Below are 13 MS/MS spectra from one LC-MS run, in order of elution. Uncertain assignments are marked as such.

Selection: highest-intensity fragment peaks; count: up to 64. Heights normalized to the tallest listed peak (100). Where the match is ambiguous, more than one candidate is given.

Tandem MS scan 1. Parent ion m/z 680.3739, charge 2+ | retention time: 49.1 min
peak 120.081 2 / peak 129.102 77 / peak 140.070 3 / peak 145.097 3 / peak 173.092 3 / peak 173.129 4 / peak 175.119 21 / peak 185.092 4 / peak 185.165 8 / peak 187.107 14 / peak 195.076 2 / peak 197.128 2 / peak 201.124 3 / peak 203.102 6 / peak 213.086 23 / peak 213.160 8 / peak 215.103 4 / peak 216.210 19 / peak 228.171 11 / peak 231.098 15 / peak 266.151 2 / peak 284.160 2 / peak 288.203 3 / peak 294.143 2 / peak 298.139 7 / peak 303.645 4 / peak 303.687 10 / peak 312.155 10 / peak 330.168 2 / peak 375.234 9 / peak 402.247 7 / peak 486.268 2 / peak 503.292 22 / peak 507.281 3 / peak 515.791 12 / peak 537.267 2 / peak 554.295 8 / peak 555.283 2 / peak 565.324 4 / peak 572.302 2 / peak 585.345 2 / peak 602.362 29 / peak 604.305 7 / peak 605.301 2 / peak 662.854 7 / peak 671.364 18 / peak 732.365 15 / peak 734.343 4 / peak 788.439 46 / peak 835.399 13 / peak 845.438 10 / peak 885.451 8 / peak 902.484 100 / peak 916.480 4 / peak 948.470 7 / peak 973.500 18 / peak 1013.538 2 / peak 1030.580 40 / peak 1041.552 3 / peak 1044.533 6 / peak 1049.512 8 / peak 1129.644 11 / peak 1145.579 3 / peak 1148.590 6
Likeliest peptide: ETVKNWVQSIR
Confidence: 0.99
Cleavages seen: 9 of 10
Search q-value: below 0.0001
Residues the ladder does not order: E1-T2
Interpreted peaks: int. TV-CO = 173.129 | y1 = 175.119 | int. TV = 201.124 | a2 = 203.102 | b2-H2O = 213.086 | int. VK = 228.171 | b2 = 231.098 | y2 = 288.203 | b3-H2O = 312.155 | b3 = 330.168 | y3 = 375.234 | y4-NH3 = 486.268 | y4 = 503.292 | y8-NH3++ = 507.281 | y8++ = 515.791 | b5-H2O = 554.295 | y9++ = 565.324 | b5 = 572.302 | y5 = 602.362 | prec-H2O++ = 671.364 | y6 = 788.439 | y7-NH3 = 885.451 | y7 = 902.484 | y8 = 1030.580 | y9 = 1129.644
Likely interfering peptide: LVVTITESGNTAR (2+, m/z 680.87): b2 = 213.160 | y6 = 605.301 | y7 = 734.343 | y9 = 948.470 | y11 = 1148.590

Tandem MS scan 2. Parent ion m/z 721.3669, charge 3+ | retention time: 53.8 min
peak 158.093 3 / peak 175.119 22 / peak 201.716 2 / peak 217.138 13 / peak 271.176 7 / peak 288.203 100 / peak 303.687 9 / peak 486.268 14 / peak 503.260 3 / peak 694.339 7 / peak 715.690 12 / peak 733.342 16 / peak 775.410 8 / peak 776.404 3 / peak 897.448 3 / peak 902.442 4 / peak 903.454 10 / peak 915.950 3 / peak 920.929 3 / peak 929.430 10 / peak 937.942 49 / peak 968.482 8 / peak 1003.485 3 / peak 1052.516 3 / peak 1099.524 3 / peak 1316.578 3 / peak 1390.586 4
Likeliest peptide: RLTDRYHSTQEMLQDLR
Confidence: 0.90
Cleavages seen: 5 of 16
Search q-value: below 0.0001
Residues the ladder does not order: L2-D4, R5-E11, M12-D15
Interpreted peaks: y1-NH3 = 158.093 | y1 = 175.119 | y2-NH3 = 271.176 | y2 = 288.203 | b4 = 486.268 | b11++ = 694.339 | prec-NH3+++ = 715.690 | y6 = 775.410 | b15-NH3++ = 929.430 | b15++ = 937.942 | y16++ = 1003.485

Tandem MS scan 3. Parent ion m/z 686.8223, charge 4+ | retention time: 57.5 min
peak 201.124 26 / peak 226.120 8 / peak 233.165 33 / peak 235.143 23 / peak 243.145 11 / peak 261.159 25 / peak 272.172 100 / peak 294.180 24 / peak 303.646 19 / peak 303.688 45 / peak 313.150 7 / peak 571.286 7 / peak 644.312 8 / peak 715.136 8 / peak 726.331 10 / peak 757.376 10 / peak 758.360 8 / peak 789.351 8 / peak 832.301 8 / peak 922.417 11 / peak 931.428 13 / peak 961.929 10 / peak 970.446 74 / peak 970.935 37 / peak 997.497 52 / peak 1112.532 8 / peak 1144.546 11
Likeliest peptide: VTTSSSNKPSSSYINRSDFDNYFK
Confidence: 0.60
Interpreted peaks: b2 = 201.124 | y2 = 294.180 | y4 = 571.286 | y16-NH3++ = 961.929 | y16++ = 970.446 | b21++ = 1144.546

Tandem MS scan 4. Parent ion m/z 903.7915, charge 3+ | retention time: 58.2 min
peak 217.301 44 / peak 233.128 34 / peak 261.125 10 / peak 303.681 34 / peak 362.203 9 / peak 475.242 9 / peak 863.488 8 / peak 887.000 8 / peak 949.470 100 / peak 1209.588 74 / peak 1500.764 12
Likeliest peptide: KSGHIINIGSTAGTYPYPGGNVYGASK
Confidence: 0.60
Interpreted peaks: int. YP-CO = 233.128 | int. YP = 261.125 | y4 = 362.203 | y10++ = 475.242 | y10 = 949.470 | y12 = 1209.588 | b15 = 1500.764

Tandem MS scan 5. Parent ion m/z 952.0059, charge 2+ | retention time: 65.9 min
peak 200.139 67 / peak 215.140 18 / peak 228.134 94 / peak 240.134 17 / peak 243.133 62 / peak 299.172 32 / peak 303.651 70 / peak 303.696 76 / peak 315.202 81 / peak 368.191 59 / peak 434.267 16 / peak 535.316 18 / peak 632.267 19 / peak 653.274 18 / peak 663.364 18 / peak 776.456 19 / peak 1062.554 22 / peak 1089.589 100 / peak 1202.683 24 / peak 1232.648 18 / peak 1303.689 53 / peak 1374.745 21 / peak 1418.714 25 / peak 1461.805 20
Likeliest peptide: LEAQSATLGQQIQTLSSK
Confidence: 0.99
Cleavages seen: 9 of 17
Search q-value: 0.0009
Residues the ladder does not order: L1-E2, A3-Q4, A6-T7, G9-Q11, L15-K18
Interpreted peaks: a2 = 215.140 | b2 = 243.133 | int. LGQ = 299.172 | y4 = 434.267 | y5 = 535.316 | y6 = 663.364 | y7 = 776.456 | y10 = 1089.589 | y11 = 1202.683 | y13 = 1374.745 | y14 = 1461.805

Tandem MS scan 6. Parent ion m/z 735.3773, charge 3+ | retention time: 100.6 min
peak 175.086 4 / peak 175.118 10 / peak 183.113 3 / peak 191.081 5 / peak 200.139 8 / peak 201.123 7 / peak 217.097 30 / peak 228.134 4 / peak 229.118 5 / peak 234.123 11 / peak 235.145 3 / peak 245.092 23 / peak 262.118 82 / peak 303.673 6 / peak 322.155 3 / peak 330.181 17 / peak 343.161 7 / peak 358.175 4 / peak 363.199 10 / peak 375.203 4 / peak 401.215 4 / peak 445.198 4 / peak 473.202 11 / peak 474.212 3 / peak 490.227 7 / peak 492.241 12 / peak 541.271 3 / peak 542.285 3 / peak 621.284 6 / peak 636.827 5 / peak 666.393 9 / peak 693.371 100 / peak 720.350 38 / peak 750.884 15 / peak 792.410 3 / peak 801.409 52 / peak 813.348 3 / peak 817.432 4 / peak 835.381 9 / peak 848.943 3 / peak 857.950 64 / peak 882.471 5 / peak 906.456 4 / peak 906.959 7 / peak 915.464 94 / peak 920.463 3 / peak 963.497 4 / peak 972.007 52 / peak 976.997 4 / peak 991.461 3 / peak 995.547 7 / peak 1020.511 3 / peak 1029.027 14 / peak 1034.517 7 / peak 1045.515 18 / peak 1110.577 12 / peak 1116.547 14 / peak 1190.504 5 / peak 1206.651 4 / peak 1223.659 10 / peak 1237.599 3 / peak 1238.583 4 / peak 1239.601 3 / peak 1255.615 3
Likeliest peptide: FNIDITDLRAPLDVEETSR
Confidence: 0.99
Cleavages seen: 16 of 18
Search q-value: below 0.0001
Residues the ladder does not order: P11-L12, T17-S18
Interpreted peaks: y1 = 175.118 | int. NI-CO = 200.139 | int. ID-CO = 201.123 | int. NI = 228.134 | int. ID = 229.118 | a2 = 234.123 | b2-NH3 = 245.092 | b2 = 262.118 | int. NID = 343.161 | b3-NH3 = 358.175 | y3 = 363.199 | b3 = 375.203 | b4-NH3 = 473.202 | b4 = 490.227 | y4 = 492.241 | y5 = 621.284 | y11++ = 636.827 | y12++ = 693.371 | y6 = 720.350 | y13++ = 750.884 | y14++ = 801.409 | y7 = 835.381 | y15-H2O++ = 848.943 | y15++ = 857.950 | y16-H2O++ = 906.456 | y16-NH3++ = 906.959 | y16++ = 915.464 | y18-NH3++ = 1020.511 | y18++ = 1029.027 | y9 = 1045.515 | y10 = 1116.547 | y11-NH3 = 1255.615

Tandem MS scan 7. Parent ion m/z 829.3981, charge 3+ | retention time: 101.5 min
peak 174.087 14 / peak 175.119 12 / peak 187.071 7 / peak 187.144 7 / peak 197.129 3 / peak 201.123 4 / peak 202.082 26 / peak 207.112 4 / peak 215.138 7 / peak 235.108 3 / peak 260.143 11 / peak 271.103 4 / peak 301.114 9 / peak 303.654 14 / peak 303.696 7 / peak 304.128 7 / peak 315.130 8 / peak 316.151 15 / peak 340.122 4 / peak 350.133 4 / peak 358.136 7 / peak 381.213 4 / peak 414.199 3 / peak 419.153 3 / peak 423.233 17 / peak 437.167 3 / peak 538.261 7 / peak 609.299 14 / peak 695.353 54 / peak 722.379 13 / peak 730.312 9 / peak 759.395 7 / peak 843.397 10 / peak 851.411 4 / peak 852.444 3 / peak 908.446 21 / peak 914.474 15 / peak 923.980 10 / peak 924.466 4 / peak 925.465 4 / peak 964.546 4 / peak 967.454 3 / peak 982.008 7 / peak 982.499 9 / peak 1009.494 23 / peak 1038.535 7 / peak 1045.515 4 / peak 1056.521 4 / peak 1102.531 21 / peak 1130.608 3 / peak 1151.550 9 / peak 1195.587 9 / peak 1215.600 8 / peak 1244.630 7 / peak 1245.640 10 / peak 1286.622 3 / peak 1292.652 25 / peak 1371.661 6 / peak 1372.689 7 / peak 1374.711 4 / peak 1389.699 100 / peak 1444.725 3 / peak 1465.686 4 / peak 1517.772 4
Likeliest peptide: NSSSFSDLMKPPSVTGELADFTR
Confidence: 0.99
Cleavages seen: 13 of 22
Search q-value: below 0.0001
Residues the ladder does not order: N1-S2, S3-F5, S6-M9, S13-V14, G16-E17, F21-T22
Interpreted peaks: a2 = 174.087 | y1 = 175.119 | int. GE = 187.071 | int. VT = 201.123 | b2 = 202.082 | int. SF-CO = 207.112 | int. SF = 235.108 | int. MK = 260.143 | b3-H2O = 271.103 | int. SDL = 316.151 | int. FSD = 350.133 | b4-H2O = 358.136 | int. PPSV = 381.213 | y3 = 423.233 | int. SFSD = 437.167 | y4 = 538.261 | y5 = 609.299 | y13++ = 695.353 | y6 = 722.379 | y14++ = 759.395 | y8 = 908.446 | y18++ = 982.499 | y9 = 1009.494 | y11 = 1195.587 | y12 = 1292.652 | y13 = 1389.699

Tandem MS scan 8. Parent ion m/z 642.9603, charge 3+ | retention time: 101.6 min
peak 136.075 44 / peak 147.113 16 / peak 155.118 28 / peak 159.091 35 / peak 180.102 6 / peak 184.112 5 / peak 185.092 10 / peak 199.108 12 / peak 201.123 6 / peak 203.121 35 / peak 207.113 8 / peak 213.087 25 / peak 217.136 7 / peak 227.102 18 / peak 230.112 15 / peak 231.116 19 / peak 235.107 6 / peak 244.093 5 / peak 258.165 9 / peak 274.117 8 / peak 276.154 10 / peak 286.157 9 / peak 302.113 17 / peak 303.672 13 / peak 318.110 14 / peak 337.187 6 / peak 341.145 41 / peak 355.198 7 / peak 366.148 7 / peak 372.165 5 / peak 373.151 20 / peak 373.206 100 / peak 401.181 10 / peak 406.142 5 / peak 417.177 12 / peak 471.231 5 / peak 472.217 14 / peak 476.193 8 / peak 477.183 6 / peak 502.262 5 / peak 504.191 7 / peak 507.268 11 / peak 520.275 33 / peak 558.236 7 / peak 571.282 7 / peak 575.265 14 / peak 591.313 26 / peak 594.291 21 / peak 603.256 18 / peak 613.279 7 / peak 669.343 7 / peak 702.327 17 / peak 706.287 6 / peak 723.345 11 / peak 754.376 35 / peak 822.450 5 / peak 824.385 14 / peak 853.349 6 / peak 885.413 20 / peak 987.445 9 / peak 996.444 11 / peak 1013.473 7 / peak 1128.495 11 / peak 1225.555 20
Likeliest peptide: VMADWVPDQMYAFPEK
Confidence: 0.90
Cleavages seen: 13 of 15
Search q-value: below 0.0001
Residues the ladder does not order: V1-M2, A3-D4
Interpreted peaks: immonium Y = 136.075 | y1 = 147.113 | immonium W = 159.091 | int. PD-CO = 185.092 | int. PE-CO = 199.108 | a2 = 203.121 | int. YA-CO = 207.113 | int. PD = 213.087 | int. PE = 227.102 | b2 = 231.116 | int. YA = 235.107 | int. DQ = 244.093 | int. DW-CO = 274.117 | y2 = 276.154 | int. WV = 286.157 | int. DW = 302.113 | int. MAD = 318.110 | int. PDQ = 341.145 | y3-H2O = 355.198 | int. MYA = 366.148 | int. ADW = 373.151 | y3 = 373.206 | int. DWV = 401.181 | b4 = 417.177 | int. ADWV = 472.217 | y4-H2O = 502.262 | int. MADW = 504.191 | y4 = 520.275 | a5 = 575.265 | y5 = 591.313 | b5 = 603.256 | y10++ = 613.279 | b6 = 702.327 | int. PDQMYA = 706.287 | y6 = 754.376 | y7 = 885.413 | y8-NH3 = 996.444 | y8 = 1013.473 | y9 = 1128.495 | y10 = 1225.555

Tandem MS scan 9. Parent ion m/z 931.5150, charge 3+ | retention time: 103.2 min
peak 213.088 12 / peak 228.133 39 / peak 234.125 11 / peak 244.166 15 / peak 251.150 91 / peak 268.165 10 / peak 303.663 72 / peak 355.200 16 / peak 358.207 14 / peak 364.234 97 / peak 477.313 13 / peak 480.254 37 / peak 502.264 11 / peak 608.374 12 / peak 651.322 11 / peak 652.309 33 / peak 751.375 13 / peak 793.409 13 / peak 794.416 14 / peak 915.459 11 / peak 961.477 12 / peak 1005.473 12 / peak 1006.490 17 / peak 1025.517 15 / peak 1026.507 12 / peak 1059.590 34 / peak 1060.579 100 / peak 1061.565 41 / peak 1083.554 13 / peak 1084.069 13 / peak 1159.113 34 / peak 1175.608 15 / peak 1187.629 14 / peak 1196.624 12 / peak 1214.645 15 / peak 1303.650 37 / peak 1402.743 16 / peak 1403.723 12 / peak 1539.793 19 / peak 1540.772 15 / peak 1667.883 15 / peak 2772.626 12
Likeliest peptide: LHLIPSGIFFPEKVSVIGNGMVVNPK
Confidence: 0.90
Cleavages seen: 8 of 25
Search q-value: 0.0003
Residues the ladder does not order: L1-H2, P5-F10, P11-V14, S15-I17, G18-V23, P25-K26
Interpreted peaks: y2 = 244.166 | b2 = 251.150 | y3 = 358.207 | b3 = 364.234 | b4 = 477.313 | int. FPEK = 502.264 | y9 = 915.459 | y12-H2O = 1196.624 | y12 = 1214.645 | y16 = 1667.883

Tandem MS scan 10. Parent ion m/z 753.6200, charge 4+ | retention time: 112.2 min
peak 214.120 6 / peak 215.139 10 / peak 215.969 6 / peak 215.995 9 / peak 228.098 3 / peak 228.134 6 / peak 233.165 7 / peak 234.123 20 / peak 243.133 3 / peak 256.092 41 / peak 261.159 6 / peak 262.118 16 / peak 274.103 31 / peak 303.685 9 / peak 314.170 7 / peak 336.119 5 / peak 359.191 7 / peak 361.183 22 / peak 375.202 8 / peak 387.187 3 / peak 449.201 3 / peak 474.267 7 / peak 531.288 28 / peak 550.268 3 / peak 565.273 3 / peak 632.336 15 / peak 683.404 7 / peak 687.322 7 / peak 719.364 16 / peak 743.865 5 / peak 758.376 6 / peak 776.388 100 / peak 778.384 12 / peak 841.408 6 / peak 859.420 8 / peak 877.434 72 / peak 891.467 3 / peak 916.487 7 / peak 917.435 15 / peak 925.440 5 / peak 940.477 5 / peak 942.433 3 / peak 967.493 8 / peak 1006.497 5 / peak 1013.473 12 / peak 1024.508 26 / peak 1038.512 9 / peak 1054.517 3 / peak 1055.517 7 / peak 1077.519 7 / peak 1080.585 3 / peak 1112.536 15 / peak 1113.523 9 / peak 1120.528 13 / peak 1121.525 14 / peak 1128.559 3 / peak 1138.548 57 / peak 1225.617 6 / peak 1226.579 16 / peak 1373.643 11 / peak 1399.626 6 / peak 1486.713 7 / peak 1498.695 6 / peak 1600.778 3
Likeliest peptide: GSEIGDYIVEHQAVNFINFTGSTGIGER as its M+1 isotope
Confidence: 0.90
Cleavages seen: 11 of 27
Residues the ladder does not order: G1-E3, G5-I17, G26-R28
Interpreted peaks: int. VN = 214.120 | int. EI-CO = 215.139 | int. IN = 228.134 | int. FI-CO = 233.165 | int. NF-CO = 234.123 | int. EI = 243.133 | b3-H2O = 256.092 | int. FI = 261.159 | int. NF = 262.118 | b3 = 274.103 | int. GDY = 336.119 | a4 = 359.191 | y3 = 361.183 | int. NFI = 375.202 | b4 = 387.187 | int. IGDY = 449.201 | y4 = 474.267 | y5 = 531.288 | y6 = 632.336 | y7 = 719.364 | y8-H2O = 758.376 | y8 = 776.388 | y9-H2O = 859.420 | y9 = 877.434 | y10-H2O = 1006.497 | y10 = 1024.508 | y11-H2O = 1120.528 | y11-NH3 = 1121.525 | y11 = 1138.548

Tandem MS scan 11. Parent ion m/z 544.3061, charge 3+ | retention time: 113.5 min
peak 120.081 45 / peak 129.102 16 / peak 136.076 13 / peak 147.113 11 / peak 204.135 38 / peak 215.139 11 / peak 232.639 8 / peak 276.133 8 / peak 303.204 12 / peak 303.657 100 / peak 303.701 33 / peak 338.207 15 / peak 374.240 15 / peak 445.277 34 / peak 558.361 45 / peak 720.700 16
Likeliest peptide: ELIAFQEEIIAAVGK
Confidence: 0.90
Cleavages seen: 6 of 14
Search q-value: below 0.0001
Residues the ladder does not order: E1-I9
Interpreted peaks: immonium F = 120.081 | y1-H2O = 129.102 | y1 = 147.113 | y2 = 204.135 | a2 = 215.139 | int. FQ = 276.133 | y3 = 303.204 | b3-H2O = 338.207 | y4 = 374.240 | y5 = 445.277 | y6 = 558.361

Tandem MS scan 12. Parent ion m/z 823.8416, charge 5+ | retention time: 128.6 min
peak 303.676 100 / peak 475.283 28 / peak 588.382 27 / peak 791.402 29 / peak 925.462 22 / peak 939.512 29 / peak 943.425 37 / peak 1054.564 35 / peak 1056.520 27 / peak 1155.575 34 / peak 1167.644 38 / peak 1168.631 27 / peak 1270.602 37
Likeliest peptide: VVSGASENHLFLVDVTQVVENGKVAQNILDDVHITLNK
Confidence: 0.60
Interpreted peaks: y4 = 475.283 | y5 = 588.382 | y8 = 939.512 | y9 = 1054.564 | y10 = 1167.644

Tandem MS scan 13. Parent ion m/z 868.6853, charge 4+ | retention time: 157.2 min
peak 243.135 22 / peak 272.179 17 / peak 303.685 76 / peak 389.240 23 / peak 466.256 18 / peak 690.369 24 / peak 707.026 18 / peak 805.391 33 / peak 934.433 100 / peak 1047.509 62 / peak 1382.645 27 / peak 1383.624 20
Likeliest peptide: WLEFANQDLAAYIKELIGEGYLEDATELEK
Confidence: 0.60
Interpreted peaks: int. LE = 243.135 | a2 = 272.179 | y3 = 389.240 | y6 = 690.369 | y7 = 805.391 | y8 = 934.433 | y9 = 1047.509

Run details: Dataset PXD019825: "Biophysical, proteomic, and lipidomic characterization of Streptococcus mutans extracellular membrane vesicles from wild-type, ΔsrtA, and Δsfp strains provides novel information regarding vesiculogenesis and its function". Species sampled: Streptococcus mutans serotype C. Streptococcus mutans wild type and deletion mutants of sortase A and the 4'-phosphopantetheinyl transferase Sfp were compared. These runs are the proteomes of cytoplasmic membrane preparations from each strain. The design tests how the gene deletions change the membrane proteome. Proteins were digested with trypsin. Acquisition instrument: Q Exactive HF.